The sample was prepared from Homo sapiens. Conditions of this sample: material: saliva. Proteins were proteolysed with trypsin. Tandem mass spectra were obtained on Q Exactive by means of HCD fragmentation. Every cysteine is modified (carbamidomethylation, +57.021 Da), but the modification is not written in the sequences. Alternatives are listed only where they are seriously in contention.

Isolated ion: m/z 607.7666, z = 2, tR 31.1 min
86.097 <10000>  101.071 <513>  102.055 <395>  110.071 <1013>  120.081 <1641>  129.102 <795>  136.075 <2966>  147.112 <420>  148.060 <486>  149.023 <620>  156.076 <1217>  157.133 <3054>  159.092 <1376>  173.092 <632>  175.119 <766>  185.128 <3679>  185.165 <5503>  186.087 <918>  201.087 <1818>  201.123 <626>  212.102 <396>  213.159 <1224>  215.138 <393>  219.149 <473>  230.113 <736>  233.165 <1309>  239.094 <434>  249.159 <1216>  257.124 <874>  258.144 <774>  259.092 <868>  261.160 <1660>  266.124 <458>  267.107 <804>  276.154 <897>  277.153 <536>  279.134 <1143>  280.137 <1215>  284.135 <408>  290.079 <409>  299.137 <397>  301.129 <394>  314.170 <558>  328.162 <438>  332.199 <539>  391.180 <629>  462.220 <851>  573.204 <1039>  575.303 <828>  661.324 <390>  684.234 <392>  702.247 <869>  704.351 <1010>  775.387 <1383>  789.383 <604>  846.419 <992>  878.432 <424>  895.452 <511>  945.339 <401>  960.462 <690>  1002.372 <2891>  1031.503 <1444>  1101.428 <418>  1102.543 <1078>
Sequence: IVGGWECEQH [99%]
Mods: only the fixed ones
Calculated monoisotopic mass: 1213.5186 Da
Error: +0.0 ppm
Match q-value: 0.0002
Species: Homo sapiens
Cleavage: one end was not made by the enzyme
Matched peaks: 156.076 y1 | 284.135 y2 | 573.204 y4 | 702.247 y5 | 945.339 y7 | 1002.372 y8 | 1101.428 y9 | 213.159 b2 | 266.124 y2-H2O | 267.107 y2-NH3 | 684.234 y5-H2O | 185.165 a2 | 301.129 internal GGW | 86.097 imm L/I | 101.071 imm Q | 102.055 imm E | 110.071 imm H | 159.092 imm W